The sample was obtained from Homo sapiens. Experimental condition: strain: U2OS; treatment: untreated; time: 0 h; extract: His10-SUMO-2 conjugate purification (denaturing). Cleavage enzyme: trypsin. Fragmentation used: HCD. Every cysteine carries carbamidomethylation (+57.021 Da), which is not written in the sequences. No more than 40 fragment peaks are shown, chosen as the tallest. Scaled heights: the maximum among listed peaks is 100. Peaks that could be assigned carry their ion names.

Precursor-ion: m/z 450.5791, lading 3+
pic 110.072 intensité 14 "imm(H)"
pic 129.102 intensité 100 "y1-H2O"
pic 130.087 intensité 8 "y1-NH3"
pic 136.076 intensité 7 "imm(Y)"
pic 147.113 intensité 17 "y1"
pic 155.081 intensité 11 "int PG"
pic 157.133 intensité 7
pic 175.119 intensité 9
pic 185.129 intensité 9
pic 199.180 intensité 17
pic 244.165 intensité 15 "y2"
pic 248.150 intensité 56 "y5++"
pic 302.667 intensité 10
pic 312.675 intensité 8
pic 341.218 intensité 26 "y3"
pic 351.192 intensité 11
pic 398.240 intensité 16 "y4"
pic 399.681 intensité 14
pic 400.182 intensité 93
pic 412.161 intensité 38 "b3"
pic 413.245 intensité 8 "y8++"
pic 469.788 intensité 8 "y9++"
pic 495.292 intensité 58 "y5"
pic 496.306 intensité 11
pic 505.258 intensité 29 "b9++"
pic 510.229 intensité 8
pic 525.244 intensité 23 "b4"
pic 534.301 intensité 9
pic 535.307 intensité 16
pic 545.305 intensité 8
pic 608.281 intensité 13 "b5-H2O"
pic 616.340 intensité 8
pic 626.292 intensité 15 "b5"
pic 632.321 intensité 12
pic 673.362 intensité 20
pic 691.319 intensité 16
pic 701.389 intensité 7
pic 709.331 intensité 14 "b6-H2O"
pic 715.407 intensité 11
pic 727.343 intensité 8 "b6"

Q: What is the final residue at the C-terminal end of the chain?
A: Lysine [K].

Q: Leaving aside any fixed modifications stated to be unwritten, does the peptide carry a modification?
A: Yes, cyclisation to pyroglutamate on the N-terminus.

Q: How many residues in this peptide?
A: 12 residues long.

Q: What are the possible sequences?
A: [-17.0265]-QYHLTTKPGPPK
Conf.: 0.99

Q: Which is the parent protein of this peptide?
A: Zinc finger CCHC domain-containing protein 7 (ZCCHC7, Q8N3Z6), residues 325 to 336.

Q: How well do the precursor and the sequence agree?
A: Calculated m/z 450.5786 implies an error of +1.1 ppm.

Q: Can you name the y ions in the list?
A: y1, y2, y3, y4, y5, y8 and y9.